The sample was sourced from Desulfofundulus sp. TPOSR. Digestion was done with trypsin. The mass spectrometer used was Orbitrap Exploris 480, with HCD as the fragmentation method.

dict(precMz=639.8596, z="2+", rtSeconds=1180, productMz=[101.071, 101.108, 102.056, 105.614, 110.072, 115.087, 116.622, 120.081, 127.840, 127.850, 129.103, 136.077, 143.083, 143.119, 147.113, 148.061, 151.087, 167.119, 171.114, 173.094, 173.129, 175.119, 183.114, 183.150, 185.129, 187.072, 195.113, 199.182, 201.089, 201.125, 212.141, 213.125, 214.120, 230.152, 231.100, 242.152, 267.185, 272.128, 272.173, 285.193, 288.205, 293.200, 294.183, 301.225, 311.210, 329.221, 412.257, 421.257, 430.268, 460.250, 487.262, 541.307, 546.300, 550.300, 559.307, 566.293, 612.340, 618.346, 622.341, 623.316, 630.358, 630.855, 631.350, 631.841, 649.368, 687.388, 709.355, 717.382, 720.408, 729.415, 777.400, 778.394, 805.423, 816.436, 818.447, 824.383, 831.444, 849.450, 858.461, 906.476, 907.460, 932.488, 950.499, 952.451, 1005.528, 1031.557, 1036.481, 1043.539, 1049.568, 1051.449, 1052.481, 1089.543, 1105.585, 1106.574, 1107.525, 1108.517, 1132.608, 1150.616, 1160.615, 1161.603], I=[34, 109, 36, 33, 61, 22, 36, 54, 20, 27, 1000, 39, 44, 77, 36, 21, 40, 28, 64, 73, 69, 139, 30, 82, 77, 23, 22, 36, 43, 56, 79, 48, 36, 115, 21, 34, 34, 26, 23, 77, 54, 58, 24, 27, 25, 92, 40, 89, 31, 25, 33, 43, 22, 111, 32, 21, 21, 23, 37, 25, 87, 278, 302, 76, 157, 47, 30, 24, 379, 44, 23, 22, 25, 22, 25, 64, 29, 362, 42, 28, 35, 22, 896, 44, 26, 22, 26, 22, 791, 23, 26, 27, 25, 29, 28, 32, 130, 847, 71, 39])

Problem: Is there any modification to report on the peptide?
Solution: None to report.

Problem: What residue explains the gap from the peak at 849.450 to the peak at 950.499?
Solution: The gap comes to 101.049. The residue that fits is threonine (T), residue mass 101.048.

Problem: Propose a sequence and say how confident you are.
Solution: KTVTEAVEFVR 0.99

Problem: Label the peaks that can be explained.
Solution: 101.108: a1, 102.056: imm E, 120.081: imm F, 143.119: internal AV-CO, 171.114: internal AV, 173.094: internal EA-CO, 173.129: internal TV-CO, 175.119: y1, 183.114: internal TV-H2O, 201.089: internal EA, 201.125: internal TV, 212.141: b2-H2O, 213.125: b2-NH3, 230.152: b2, 231.100: internal TE, 301.225: a3, 311.210: b3-H2O, 329.221: b3, 412.257: b4-H2O, 421.257: y3, 430.268: b4, 550.300: y4, 559.307: b5, 612.340: b6-H2O, 630.855: precursor-H2O^2, 631.350: precursor-NH3^2, 649.368: y5, 720.408: y6, 729.415: b7, 831.444: y7-H2O, 849.450: y7, 858.461: b8, 932.488: y8-H2O, 950.499: y8, 1005.528: b9, 1031.557: y9-H2O, 1049.568: y9, 1132.608: y10-H2O, 1150.616: y10

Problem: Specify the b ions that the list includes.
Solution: b2, b3, b4, b5, b7, b8 and b9.

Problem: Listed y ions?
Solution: y1, y3, y4, y5, y6, y7, y8, y9 and y10.

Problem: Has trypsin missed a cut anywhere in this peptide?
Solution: 1 missed, following K1.